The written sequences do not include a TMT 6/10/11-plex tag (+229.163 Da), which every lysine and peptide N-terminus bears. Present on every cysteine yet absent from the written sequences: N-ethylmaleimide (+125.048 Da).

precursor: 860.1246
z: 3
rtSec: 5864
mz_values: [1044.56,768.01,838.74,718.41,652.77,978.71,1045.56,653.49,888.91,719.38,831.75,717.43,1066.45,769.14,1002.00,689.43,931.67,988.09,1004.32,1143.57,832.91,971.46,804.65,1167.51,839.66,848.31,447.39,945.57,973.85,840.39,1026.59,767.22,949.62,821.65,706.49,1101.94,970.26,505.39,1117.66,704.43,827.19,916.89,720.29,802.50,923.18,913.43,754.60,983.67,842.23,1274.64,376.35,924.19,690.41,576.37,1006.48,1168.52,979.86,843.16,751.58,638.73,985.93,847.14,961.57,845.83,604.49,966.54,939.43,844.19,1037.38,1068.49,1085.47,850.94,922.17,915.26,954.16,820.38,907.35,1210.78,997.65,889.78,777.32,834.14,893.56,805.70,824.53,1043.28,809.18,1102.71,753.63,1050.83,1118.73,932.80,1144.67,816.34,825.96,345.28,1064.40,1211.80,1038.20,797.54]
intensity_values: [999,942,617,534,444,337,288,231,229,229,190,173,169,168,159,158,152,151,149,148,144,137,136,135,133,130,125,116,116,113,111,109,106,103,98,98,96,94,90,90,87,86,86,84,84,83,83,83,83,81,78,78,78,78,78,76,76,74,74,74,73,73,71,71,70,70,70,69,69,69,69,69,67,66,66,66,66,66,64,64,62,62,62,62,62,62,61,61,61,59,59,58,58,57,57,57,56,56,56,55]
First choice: ADYFNMPVHMVPTELVEK, 99%
Mods: only the fixed ones | Elemental formula: C112[13C]8H186N24[15N]2O32S2 | Theoretical neutral mass: 2577.3377 Da | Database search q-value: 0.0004
Assignments: y1 (376.35), y2 (505.39), b9(2+) (652.77), y10(2+) (706.49), y4 (717.43), b10(2+) (718.41), b11(2+) (768.01), y12(2+) (804.65), b12(2+) (816.34), b5 (840.39), b14(2+) (931.67), b6 (971.46), b15(2+) (988.09), y7-18 (1026.59), y7 (1044.56), y7 13C (1045.56), b7 (1068.49), b17(2+) (1101.94), y8 (1143.57), y8 13C (1144.67), b8 (1167.51), b8 13C (1168.52), y9 (1274.64)

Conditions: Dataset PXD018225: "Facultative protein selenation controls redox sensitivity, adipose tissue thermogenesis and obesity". Sample species: Mus musculus. The sample was digested using trypsin. Tandem mass spectra were obtained on LTQ Orbitrap Velos by means of CID fragmentation. The fragment scans are low resolution (about ±0.5 m/z).